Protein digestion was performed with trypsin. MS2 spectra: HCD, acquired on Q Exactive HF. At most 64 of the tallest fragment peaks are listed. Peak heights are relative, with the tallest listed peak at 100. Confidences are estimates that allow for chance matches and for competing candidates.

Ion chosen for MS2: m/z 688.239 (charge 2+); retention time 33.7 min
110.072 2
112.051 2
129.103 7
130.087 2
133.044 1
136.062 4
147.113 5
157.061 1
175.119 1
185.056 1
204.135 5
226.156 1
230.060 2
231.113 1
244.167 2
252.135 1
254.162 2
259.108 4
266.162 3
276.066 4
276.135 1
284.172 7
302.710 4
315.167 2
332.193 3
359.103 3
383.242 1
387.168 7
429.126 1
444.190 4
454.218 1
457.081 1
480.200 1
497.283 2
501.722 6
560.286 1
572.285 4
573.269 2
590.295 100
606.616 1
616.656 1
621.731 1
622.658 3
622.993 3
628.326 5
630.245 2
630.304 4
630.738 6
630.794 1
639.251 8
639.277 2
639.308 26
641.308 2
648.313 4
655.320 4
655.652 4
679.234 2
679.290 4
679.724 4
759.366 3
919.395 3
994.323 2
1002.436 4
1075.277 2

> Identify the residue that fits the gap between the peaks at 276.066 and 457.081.
Gap of 181.015 observed, consistent with residue mass 181.014 for threonine (T) with phosphorylation.

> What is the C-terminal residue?
Lysine (K).

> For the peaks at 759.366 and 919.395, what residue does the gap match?
Delta = 160.029; match: cysteine (C) with carbamidomethylation (residue mass 160.031).

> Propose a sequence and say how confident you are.
C[Carbamidomethyl]DT[Phospho]C[Carbamidomethyl]MMNVHK
Estimated confidence: 0.99

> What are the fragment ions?
Imm-H 110.072
y1-H2O 129.103
y1-NH3 130.087
a1 133.044
y1 147.113
y2-H2O 266.162
b2 276.066
y2 284.172
b3-H3PO4 359.103
y3 383.242
b3 457.081
y4 497.283
y8-H3PO4^2 501.722
y5 628.326
precursor-H3PO4^2 639.251
precursor-H2O^2 679.234
precursor-NH3^2 679.724
y6 759.366
y7 919.395
b8-H3PO4 994.323
y8-H3PO4 1002.436
b8-NH3 1075.277

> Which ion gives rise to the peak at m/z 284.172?
m/z 284.172 = y2; the last 2 residues (HK), charge 1+.

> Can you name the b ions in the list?
b2 and b3.

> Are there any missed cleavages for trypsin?
None.